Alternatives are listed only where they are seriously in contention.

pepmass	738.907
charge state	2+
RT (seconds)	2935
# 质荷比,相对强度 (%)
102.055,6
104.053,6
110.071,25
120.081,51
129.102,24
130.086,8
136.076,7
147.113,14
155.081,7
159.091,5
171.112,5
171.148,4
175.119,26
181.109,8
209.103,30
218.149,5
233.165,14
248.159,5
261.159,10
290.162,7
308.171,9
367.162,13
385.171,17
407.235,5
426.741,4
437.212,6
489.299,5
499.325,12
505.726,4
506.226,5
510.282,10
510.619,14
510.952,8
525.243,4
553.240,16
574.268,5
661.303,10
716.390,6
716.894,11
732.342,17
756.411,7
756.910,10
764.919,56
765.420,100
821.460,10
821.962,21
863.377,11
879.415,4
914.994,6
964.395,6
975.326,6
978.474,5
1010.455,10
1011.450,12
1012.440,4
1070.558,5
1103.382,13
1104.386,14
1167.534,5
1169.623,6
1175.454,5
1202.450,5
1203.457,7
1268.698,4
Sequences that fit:
1. HAVVEVEDVPLAAK | high, 99%
Matched intensity: 23%; Bond coverage: 7 of 13; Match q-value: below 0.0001; From protein: Transcription initiation factor TFIID subunit 7-like (TAF7L, Q5H9L4); Species: Homo sapiens; Neutral mass: 1475.799 Da; Residues whose order the peaks leave open: H1-A2, E5-D8, P10-A12
Marked peaks:
209.103 b2
110.071 imm(H)
129.102 y1-H2O
147.113 y1
499.325 y5
308.171 b3
130.086 y1-NH3
181.109 a2
290.162 b3-H2O
1169.623 y11
102.055 imm(E)
978.474 b9
218.149 y2
407.235 b4
1070.558 y10
879.415 b8
1268.698 y12

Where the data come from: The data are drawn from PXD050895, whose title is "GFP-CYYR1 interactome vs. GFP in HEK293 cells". The analysed material came from Homo sapiens. The study asks which proteins interact with the previously uncharacterised protein CYYR1. HEK293 cells were transfected with GFP-CYYR1 or GFP alone, and lysates were purified on GFP-Trap resin and compared by label-free quantitative proteomics, with five biological replicates per condition. GFP-Trap pull-down from transfected HEK293 lysates, on-bead trypsin/LysC digestion, C18 StageTip desalting; nanoLC (50 cm C18, 91 min gradient) on Q Exactive HF-X, data-dependent top-20 HCD, label-free quantification. Sample details: strain: HEK293; material: cell lysate; extract: GFP-Trap affinity pull-down. Digestion enzyme: trypsin. Acquisition details: instrument Q Exactive HF-X, fragmentation HCD.